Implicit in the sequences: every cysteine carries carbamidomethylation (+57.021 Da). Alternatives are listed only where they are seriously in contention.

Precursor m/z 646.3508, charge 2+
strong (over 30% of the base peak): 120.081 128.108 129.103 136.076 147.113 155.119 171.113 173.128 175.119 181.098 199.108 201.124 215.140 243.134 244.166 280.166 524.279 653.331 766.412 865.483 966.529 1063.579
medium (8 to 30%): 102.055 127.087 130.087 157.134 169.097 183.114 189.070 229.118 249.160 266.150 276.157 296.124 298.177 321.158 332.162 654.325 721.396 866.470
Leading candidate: IDPTVIESVYR [0.99]
Mods: none; Elemental formula: C58H94N14O19; Precursor error: +3.9 ppm; Intensity explained: 39%; Bonds covered: 7 of 10; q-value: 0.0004; Taxon: Phaeodactylum tricornutum; Measured neutral mass: 1290.687 Da; Residues whose order the peaks leave open: I1-D2, S8-Y10
Annotated peaks: 102.055 -> Imm-E | 136.076 -> Imm-Y | 175.119 -> y1 | 201.124 -> a2 | 229.118 -> b2 | 298.177 -> a3 | 321.158 -> y2-NH3 | 524.279 -> y4 | 653.331 -> y5 | 766.412 -> y6 | 865.483 -> y7 | 966.529 -> y8 | 1063.579 -> y9

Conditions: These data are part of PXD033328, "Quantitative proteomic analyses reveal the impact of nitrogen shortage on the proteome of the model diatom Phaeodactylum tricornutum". This one is from Phaeodactylum tricornutum. Recorded for this sample: strain: Pt1 CCMP2561; material: cells; time: 7 days. Digestion of the proteins employed trypsin. Measured on Q Exactive HF (HCD).